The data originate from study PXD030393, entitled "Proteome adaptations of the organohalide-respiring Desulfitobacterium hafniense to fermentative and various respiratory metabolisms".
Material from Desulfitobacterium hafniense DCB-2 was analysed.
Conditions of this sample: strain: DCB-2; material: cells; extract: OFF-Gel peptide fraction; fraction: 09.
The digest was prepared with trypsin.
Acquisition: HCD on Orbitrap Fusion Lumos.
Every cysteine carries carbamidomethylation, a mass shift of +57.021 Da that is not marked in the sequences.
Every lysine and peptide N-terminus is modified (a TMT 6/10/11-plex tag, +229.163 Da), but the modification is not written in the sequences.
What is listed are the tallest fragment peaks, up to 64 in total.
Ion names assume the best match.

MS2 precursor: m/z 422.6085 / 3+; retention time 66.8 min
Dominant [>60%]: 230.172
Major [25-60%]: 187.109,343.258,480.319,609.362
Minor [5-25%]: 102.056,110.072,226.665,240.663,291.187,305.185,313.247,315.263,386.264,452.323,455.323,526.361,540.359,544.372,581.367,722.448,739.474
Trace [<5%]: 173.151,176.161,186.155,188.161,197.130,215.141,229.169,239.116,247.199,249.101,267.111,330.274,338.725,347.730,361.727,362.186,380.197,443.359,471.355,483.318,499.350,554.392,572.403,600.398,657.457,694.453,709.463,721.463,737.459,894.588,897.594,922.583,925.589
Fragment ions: 187.11 -> y2; 544.37 -> y3; 657.46 -> y4; 343.26 -> b1; 480.32 -> b2; 240.66 -> b2 2+; 609.36 -> b3; 305.19 -> b3 2+; 722.45 -> b4; 361.73 -> b4 2+; 540.36 -> b5 2+; 526.36 -> y3-H2O; 315.26 -> a1; 452.32 -> a2; 581.37 -> a3; 694.45 -> a4; 239.12 -> int(HE-CO); 249.10 -> int(HE-H2O); 267.11 -> int(HE); 362.19 -> int(HEL-H2O); 380.20 -> int(HEL); 443.36 -> int(LK-CO); 455.32 -> int(KP); 471.36 -> int(LK); 600.40 -> int(ELK); 737.46 -> int(HELK); 102.06 -> imm(E); 110.07 -> imm(H); 230.17 -> tag ion
Ranked matches:
- LHELKPA, probability 0.90
Formula: C53[13C]8H102N12[15N]2O14; Mass error: +10.1 ppm; Bond coverage: 5 of 6; Protein's organism: Desulfitobacterium hafniense; Neutral mass: 1264.804 Da; Order not fixed by the main ion series: P6-A7